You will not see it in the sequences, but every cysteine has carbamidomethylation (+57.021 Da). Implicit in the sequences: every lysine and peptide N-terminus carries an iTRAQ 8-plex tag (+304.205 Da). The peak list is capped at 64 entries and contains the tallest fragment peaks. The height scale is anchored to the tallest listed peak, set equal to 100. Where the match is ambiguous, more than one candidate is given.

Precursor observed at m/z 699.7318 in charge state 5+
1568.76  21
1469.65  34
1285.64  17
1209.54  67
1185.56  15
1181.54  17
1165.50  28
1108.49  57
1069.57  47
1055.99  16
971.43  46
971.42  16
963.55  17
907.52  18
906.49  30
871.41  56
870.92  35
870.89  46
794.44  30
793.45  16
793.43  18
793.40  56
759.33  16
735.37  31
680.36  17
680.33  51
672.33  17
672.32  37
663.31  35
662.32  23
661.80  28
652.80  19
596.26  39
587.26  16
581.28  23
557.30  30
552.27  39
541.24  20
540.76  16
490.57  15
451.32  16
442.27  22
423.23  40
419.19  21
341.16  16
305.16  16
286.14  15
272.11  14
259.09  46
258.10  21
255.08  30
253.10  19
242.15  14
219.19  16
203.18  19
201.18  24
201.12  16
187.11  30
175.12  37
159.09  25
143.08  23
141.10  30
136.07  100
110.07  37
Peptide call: HDDSPDHTIFVGDLAADVTDYLLQETFR
ID confidence: secure, 99%
PTMs: only the fixed ones
Chemical formula: C148[13C]7H232N39[15N]O52
Calculated mass: 3493.6944 Da
Precursor error: -20.5 ppm
Intensity explained: 49%
Bond coverage: 16 of 27
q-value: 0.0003
Order not fixed by the main ion series: S4-D6, I9-F10, G12-D13, L14-D17, T19-D20, Q24-E25, T26-R28
Labelled peaks: 423.23 y3, 680.33 y5, 793.43 y6, 906.49 y7, 1069.57 y8, 1285.64 y10, 442.27 b1, 557.30 b2, 672.33 b3, 971.43 b6, 1108.49 b7, 1209.54 b8, 490.57 b10³⁺, 1568.76 b11, 870.92 b13²⁺, 1055.99 b17²⁺, 305.16 y2-NH3, 662.32 y5-H2O, 663.31 y5-NH3, 596.26 b8-H2O²⁺, 652.80 b9-H2O²⁺, 1181.54 a8, 143.08 int. AA, 201.12 int. VT, 242.15 int. LQ, 419.19 int. FVGD, 110.07 imm. H, 136.07 imm. Y

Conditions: The sample material stems from Arachis hypogaea. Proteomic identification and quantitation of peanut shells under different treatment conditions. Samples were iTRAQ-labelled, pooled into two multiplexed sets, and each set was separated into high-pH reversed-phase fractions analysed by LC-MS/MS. Experimental condition: run type: fraction series; material: shell; extract: high-pH reversed-phase peptide fraction; itraq channels: mixed treatment conditions. Digest: trypsin. Mass spectrometer used: TripleTOF 5600.